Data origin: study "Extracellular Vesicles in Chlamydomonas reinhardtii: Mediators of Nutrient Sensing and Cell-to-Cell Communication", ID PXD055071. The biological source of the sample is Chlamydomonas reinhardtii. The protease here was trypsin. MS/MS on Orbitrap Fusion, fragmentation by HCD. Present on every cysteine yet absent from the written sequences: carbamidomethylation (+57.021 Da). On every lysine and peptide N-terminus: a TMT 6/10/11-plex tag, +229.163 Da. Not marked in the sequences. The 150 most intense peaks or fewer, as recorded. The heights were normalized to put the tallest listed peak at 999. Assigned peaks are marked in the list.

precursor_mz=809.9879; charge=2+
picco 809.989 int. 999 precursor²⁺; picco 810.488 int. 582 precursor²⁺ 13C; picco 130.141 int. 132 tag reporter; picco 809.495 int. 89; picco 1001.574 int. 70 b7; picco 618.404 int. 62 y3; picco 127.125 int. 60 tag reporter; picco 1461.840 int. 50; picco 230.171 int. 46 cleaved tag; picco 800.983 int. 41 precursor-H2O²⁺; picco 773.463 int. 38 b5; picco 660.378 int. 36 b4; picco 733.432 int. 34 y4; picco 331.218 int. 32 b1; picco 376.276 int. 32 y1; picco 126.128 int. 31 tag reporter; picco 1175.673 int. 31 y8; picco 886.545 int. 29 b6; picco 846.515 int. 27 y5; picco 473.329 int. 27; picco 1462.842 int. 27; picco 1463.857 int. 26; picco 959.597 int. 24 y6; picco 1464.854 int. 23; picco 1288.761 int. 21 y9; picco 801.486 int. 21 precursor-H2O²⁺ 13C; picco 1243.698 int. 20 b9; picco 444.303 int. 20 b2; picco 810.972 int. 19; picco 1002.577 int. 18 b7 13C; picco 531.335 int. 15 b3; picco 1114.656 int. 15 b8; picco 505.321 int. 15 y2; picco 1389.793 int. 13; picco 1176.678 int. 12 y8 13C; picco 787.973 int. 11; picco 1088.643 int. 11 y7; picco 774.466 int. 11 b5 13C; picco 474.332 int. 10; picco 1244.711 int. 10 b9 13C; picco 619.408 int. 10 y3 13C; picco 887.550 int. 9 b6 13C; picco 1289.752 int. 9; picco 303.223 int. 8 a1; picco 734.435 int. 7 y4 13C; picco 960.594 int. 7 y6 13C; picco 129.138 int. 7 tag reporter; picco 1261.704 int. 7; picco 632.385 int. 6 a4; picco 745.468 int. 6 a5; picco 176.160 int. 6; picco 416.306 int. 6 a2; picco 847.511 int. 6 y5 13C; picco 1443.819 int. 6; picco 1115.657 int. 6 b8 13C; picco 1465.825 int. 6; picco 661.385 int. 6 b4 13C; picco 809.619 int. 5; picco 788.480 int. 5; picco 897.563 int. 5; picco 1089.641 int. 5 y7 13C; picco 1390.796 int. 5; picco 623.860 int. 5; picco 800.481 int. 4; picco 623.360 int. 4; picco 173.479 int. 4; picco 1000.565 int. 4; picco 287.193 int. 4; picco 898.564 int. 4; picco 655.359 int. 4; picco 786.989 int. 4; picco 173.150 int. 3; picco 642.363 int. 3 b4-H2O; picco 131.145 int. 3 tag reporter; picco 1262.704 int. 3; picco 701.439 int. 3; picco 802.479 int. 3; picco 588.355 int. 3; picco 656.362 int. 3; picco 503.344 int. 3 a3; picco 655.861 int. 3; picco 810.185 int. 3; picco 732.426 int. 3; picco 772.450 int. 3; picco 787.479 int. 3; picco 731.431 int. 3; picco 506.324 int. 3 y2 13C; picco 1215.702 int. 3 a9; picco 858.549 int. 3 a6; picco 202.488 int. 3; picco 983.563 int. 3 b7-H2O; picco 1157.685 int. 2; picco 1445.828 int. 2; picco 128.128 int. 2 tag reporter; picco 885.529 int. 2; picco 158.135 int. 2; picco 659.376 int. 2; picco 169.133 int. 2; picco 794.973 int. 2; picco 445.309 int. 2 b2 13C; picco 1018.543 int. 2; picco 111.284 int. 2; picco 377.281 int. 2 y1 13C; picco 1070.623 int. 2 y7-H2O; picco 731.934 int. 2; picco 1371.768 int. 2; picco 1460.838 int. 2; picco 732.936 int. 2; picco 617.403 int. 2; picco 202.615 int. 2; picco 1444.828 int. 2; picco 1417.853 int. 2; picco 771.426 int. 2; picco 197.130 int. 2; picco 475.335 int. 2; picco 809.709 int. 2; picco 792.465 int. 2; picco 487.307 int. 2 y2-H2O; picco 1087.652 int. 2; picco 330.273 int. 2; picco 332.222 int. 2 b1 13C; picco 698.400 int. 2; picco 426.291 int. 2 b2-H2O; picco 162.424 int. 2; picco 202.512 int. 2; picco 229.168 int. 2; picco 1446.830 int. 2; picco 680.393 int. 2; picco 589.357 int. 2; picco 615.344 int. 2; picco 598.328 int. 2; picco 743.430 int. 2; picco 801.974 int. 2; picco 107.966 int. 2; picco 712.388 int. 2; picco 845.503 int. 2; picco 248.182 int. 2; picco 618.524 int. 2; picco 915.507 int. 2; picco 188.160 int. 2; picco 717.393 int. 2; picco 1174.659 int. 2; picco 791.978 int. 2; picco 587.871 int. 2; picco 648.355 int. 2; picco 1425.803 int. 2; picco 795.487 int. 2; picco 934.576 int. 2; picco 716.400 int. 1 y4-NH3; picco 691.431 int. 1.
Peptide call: TLSELIDLEK
Probability: 99%
Modifications: only the fixed ones
Error: +1.1 ppm
Bond coverage: 9 of 9
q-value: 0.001
Source protein: DNA-directed RNA polymerase subunit beta N-terminal section (rpoB1, Q8HTL6)
Species: Chlamydomonas reinhardtii
Neutral mass: 1617.961 Da
Order taken from the database: none